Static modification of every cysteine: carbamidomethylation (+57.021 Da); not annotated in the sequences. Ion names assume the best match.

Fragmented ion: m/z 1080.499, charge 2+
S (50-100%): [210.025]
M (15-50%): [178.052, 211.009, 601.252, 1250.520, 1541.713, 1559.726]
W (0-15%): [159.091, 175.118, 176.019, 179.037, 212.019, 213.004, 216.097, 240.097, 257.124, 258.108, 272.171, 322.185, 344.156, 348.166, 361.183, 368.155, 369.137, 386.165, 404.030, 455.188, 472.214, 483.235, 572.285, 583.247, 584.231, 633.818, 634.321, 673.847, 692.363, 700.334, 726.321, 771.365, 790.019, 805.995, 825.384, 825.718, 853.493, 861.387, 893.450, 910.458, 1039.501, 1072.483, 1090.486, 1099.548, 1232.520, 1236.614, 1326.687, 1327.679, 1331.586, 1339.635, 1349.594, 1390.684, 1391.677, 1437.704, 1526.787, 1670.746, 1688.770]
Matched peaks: 175.118 (y1), 322.185 (y2), 572.285 (y4), 700.334 (y5), 1090.486 (y8), 1250.520 (y9), 1349.594 (y10), 1559.726 (y12), 1688.770 (y13), 216.097 (b2), 344.156 (b3), 472.214 (b4), 601.252 (b5), 910.458 (b8), 1072.483 (y8-H2O), 1232.520 (y9-H2O), 1331.586 (y10-H2O), 1541.713 (y12-H2O), 771.365 (y12-H2O^2), 1670.746 (y13-H2O), 455.188 (b4-NH3), 583.247 (b5-H2O), 584.231 (b5-NH3), 368.155 (internal QQE-H2O), 386.165 (internal QQE)
Rank 1: SQQQEPLVCP[Oxidation]NYQSYFR
How sure: 0.70
Alternative assignments: none of these (prob. 0.30)
Precursor neutral mass: 2158.983 Da

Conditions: Organisms in this study: Homo sapiens and Mus musculus. Enzyme: trypsin. The mass spectrometer used for acquisition was Q Exactive.